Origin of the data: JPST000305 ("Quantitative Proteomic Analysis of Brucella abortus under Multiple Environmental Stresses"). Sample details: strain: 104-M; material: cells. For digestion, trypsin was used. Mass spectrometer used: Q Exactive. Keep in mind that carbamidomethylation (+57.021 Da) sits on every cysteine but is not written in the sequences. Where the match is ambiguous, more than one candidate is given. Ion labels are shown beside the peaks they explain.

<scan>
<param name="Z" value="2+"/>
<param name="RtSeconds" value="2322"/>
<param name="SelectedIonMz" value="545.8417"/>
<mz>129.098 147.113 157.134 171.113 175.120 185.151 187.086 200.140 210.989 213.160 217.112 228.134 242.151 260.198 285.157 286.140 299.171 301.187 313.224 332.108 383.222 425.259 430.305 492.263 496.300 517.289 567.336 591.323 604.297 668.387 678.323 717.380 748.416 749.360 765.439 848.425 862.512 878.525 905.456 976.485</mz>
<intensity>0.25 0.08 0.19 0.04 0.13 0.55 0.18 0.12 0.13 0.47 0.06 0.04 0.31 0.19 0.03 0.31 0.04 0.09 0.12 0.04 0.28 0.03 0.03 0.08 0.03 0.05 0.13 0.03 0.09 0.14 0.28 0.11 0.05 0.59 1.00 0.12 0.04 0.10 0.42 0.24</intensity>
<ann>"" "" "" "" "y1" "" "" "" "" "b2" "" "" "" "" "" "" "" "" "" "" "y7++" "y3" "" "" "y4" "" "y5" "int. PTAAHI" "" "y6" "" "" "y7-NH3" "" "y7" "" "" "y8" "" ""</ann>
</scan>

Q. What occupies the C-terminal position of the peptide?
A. Arginine, i.e. R.

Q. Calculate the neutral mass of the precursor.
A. Computed: 1089.669 Da. Method: (m/z − 1.00728) × 2.

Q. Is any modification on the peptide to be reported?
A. No modifications to list.

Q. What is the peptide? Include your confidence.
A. VLIPTAAHIR
Estimated confidence: very strong

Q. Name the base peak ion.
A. Identity of m/z 765.439: y7 - the last 7 residues (PTAAHIR), charge 1+.

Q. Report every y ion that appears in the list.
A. y1, y3, y4, y5, y6, y7 and y8.